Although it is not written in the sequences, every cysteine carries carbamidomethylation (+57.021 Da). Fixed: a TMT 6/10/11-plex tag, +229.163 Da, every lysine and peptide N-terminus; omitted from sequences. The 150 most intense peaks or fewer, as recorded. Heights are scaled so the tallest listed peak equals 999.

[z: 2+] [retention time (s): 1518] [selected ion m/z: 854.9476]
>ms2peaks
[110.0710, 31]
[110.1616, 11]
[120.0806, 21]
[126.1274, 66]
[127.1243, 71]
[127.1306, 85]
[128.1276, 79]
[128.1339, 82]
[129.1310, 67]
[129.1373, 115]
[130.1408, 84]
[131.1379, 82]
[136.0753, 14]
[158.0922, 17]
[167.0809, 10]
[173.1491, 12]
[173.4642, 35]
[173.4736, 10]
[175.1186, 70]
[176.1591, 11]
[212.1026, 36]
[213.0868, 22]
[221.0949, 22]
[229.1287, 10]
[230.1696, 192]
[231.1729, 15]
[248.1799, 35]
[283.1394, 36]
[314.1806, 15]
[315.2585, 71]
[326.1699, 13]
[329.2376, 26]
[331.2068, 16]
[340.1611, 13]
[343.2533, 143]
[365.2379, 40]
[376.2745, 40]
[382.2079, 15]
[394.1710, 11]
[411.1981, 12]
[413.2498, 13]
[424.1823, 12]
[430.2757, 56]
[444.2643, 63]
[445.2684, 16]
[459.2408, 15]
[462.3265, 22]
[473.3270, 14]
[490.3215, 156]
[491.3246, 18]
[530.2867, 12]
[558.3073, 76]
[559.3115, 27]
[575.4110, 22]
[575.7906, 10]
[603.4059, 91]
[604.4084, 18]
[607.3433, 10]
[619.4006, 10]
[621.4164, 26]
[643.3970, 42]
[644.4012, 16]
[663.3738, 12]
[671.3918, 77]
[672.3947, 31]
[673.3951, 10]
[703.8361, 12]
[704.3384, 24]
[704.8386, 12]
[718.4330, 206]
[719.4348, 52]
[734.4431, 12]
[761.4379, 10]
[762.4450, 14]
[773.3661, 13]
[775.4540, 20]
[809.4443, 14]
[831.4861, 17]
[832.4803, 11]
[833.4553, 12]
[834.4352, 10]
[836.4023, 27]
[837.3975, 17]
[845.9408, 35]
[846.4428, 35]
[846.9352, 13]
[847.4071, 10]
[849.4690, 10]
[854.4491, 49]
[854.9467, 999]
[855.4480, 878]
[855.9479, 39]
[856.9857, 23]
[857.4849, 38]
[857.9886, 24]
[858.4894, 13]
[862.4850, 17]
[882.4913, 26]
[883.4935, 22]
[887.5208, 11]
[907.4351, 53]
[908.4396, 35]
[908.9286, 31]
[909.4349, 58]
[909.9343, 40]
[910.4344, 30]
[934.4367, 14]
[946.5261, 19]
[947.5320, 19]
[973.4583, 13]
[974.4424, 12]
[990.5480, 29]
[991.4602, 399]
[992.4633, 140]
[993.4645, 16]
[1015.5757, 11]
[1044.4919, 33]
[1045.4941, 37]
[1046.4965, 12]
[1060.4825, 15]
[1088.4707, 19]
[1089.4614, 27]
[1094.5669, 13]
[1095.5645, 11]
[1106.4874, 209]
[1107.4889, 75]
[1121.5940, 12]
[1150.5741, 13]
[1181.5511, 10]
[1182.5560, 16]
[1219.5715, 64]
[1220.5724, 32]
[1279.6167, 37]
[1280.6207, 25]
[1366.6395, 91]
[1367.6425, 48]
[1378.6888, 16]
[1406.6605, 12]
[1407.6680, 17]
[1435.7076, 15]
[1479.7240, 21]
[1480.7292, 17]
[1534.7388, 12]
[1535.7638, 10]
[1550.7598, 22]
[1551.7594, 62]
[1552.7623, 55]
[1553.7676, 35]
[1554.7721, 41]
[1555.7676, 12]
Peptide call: LFIN[+0.9840]GSQCEVGVR
Match confidence: 0.99
Calculated mass: 1707.8817 Da; Precursor error: -0.6 ppm; Share of listed intensity explained: 71%; Bond coverage: 12 of 12; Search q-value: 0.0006; Species: Chaetomium thermophilum; Precursor neutral mass: 1707.881 Da
Peak labels: [(120.0806, "immonium F"), (126.1274, "reporter"), (127.1243, "reporter"), (127.1306, "reporter"), (128.1276, "reporter"), (128.1339, "reporter"), (129.1310, "reporter"), (129.1373, "reporter"), (130.1408, "reporter"), (131.1379, "reporter"), (158.0922, "y1-NH3"), (175.1186, "y1"), (230.1696, "cleaved tag"), (231.1729, "cleaved tag M+1"), (314.1806, "y3-NH3"), (315.2585, "a1"), (331.2068, "y3"), (343.2533, "b1"), (413.2498, "y4-NH3"), (430.2757, "y4"), (462.3265, "a2"), (490.3215, "b2"), (491.3246, "b2 M+1"), (575.4110, "a3"), (603.4059, "b3"), (604.4084, "b3 M+1"), (718.4330, "b4"), (719.4348, "b4 M+1"), (775.4540, "b5"), (845.9408, "prec-H2O²⁺"), (846.4428, "prec-H2O²⁺ M+1"), (847.4071, "y7"), (854.9467, "prec²⁺"), (855.4480, "prec²⁺ M+1"), (855.9479, "prec²⁺ M+2"), (862.4850, "b6"), (934.4367, "y8"), (973.4583, "y9-H2O"), (974.4424, "y9-NH3"), (990.5480, "b7"), (991.4602, "y9"), (992.4633, "y9 M+1"), (993.4645, "y9 M+2"), (1088.4707, "y10-H2O"), (1089.4614, "y10-NH3"), (1106.4874, "y10"), (1107.4889, "y10 M+1"), (1150.5741, "b8"), (1219.5715, "y11"), (1220.5724, "y11 M+1"), (1279.6167, "b9"), (1280.6207, "b9 M+1"), (1366.6395, "y12"), (1367.6425, "y12 M+1"), (1378.6888, "b10"), (1435.7076, "b11")]

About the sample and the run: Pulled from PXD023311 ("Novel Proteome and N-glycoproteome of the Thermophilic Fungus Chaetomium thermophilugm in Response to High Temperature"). Source species: Thermochaetoides thermophila. Sample details: strain: CGMCC 3.17990; material: mycelium; medium: CCM medium; time: 3 days growth; temperature: 30, 50 and 55 °C mixed in one TMT set; fraction: 3. For digestion, trypsin was used. Instrument = Q Exactive Plus; fragmentation = HCD.